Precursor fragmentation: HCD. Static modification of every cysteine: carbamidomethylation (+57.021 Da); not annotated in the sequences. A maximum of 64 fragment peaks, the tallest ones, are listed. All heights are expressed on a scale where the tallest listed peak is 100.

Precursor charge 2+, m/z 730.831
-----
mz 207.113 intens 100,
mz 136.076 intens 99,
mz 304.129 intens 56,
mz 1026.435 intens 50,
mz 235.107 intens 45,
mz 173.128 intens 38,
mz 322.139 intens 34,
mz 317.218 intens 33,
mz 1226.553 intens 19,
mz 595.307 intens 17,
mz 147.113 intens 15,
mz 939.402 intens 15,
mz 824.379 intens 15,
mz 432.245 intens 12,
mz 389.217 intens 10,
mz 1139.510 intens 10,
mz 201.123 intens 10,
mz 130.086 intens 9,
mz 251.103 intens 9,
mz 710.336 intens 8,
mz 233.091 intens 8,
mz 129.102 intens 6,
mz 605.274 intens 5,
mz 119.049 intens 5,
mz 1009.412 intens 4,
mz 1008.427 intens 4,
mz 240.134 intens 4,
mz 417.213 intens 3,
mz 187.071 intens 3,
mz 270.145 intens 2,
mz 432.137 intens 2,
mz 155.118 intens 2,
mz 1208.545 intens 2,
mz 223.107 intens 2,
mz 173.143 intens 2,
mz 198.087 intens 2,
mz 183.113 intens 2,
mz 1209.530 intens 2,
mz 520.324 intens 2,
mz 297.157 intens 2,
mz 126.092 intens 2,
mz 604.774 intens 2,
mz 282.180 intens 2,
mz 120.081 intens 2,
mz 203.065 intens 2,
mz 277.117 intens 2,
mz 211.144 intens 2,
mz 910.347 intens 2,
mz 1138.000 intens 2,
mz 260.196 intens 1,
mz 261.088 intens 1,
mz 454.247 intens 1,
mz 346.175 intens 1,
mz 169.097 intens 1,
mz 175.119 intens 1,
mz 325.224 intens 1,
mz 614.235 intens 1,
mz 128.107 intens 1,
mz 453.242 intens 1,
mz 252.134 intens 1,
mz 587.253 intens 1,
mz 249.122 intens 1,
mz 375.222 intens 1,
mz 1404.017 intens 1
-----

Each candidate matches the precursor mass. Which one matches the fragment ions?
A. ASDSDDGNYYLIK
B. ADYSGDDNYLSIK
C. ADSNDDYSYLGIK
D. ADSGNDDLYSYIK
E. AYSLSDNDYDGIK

E, AYSLSDNDYDGIK. The matched b and y ions number 2 for A, 3 for B, 4 for C, 3 for D and 13 for E.

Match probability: 99%
Matched peaks: y1-18 at 129.10; y1-17 at 130.09; Imm-Y at 136.08; y1 at 147.11; int(SL-28) at 173.13; int(SL-18) at 183.11; int(SL) at 201.12; int(SD) at 203.07; a2 at 207.11; int(YS-28) at 223.11; int(YS-18) at 233.09; b2 at 235.11; int(YS) at 251.10; y2 at 260.20; b3-18 at 304.13; y3 at 317.22; b3 at 322.14; b4-18 at 417.21; int(SDND) at 432.14; y4 at 432.25; y5 at 595.31; y11-18^2 at 604.77; y6 at 710.34; y7 at 824.38; y8 at 939.40; y9-18 at 1008.43; y9-17 at 1009.41; y9 at 1026.44; y10 at 1139.51; y11-18 at 1208.55; y11-17 at 1209.53; y11 at 1226.55